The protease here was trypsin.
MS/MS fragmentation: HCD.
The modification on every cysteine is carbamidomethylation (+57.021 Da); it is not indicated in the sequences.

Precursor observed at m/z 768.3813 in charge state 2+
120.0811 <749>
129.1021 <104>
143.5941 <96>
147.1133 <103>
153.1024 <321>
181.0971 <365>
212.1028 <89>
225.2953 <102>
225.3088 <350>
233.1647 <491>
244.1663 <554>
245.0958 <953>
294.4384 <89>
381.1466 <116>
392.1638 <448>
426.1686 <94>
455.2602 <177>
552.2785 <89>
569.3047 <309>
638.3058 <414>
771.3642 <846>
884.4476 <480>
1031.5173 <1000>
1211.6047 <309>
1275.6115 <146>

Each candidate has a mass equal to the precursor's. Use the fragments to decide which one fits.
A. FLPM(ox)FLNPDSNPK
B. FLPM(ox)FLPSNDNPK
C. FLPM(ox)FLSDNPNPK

Option C, FLPM(ox)FLSDNPNPK.

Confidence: 0.99
Assigned peaks: 1031.52: y9, 245.10: internal PM(ox), 771.36: y7, 120.08: imm. F, 244.17: y2, 233.16: a2, 884.45: y8, 392.16: internal PM(ox)F, 638.31: y11^2+, 1211.60: y11-CH4SO, 569.30: y5, 455.26: y4, 1275.61: y11, 129.10: y1-H2O, 147.11: y1, 212.10: internal NP, 552.28: y5-NH3